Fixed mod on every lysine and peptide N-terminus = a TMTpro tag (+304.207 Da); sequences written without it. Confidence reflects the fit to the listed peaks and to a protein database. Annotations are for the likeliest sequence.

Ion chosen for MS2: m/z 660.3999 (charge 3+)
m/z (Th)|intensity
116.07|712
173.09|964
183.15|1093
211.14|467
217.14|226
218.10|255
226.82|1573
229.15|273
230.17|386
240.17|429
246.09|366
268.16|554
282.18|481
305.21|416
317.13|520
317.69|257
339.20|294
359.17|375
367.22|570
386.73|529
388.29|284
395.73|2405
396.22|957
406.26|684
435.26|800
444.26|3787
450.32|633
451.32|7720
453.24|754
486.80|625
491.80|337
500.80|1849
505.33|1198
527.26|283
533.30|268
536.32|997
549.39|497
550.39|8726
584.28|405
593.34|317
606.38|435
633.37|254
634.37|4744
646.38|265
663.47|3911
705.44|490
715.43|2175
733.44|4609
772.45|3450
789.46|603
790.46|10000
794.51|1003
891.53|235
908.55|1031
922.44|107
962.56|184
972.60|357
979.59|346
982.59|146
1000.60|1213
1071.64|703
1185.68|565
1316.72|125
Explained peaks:
  183.15 int(PL-CO)
  211.14 int(PL)
  218.10 int(NM-CO)
  246.09 int(NM)
  268.16 int(GPL)
  282.18 int(PLA)
  305.21 tag ion
  317.13 int(ANM)
  339.20 int(GPLA)
  359.17 int(NML)
  396.22 int(PLAN)
  406.26 b1
  451.32 y1
  505.33 b2
  527.26 int(PLANM)
  550.39 y2
  606.38 a3
  634.37 b3
  663.47 y3
  705.44 a4
  715.43 b4-H2O
  733.44 b4
  772.45 b5-H2O
  790.46 b5
  794.51 y4
  891.53 y5-NH3
  908.55 y5
  962.56 y6-NH3
  972.60 a7
  979.59 y6
  982.59 b7-H2O
  1000.60 b7
  1071.64 b8
  1185.68 b9
  1316.72 b10
Peptide: TVEVGPLANMLVK (99%)
Mods: only the fixed ones; Chemical formula: C77[13C]14H157N17[15N]4O24S; Calculated mass: 1978.1782 Da; Mass error: -0.2 ppm; Matched intensity: 74%; Bonds covered: 11 of 12; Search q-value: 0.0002

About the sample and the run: The digestion used trypsin. The instrument used was Orbitrap Fusion Lumos.